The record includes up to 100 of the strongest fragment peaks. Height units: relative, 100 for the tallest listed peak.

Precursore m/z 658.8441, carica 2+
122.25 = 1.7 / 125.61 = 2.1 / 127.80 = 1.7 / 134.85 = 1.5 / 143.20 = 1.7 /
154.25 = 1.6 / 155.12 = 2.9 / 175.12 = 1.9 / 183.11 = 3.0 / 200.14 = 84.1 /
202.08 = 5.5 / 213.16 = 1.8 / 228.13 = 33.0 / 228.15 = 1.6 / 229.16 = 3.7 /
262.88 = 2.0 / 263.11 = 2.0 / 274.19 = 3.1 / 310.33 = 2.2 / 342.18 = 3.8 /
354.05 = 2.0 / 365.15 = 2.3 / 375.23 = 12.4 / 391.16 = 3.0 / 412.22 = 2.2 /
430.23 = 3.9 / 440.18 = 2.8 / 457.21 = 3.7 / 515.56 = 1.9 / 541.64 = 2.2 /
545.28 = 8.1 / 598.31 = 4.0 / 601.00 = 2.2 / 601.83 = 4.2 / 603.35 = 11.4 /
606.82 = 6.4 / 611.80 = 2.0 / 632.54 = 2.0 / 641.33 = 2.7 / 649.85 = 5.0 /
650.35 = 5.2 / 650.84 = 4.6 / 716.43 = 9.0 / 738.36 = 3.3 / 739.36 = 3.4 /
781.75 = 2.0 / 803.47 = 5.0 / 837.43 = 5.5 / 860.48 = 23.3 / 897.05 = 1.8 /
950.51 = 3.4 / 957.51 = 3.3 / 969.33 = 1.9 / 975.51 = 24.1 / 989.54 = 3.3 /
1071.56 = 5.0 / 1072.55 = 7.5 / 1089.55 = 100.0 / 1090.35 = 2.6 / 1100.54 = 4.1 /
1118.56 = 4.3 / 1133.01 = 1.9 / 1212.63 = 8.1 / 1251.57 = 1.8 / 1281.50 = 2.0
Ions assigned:
mz,ion
175.12,y1
274.19,y2
375.23,y3
603.35,y4
716.43,y5
803.47,y6
860.48,y7
975.51,y8
1089.55,y9
545.28,y9 2+
601.83,y10 2+
228.13,b2
342.18,b3
457.21,b4
957.51,y8-H2O
1071.56,y9-H2O
1072.55,y9-NH3
440.18,b4-NH3
200.14,a2
649.85,prec-H2O 2+
Assignment: NINDGSLK[Succinyl]TVR (0.99)
Chemical formula: C54H93N17O21
Precursor error: +0.3 ppm
Share of listed intensity explained: 73%
Bond coverage: 10 of 10
From protein: Peroxiredoxin PRX1, mitochondrial (PRX1, P34227)
Location: 165-175
Taxon: Saccharomyces cerevisiae

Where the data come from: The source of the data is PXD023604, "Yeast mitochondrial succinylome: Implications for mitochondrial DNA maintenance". The sample analysed here came from Saccharomyces cerevisiae. Sample conditions: material: mitochondria (mitoplasts); genotype: wild type; extract: anti-succinyllysine enrichment. The proteins underwent trypsin digestion. How were the spectra acquired? On LTQ Orbitrap Elite, using HCD.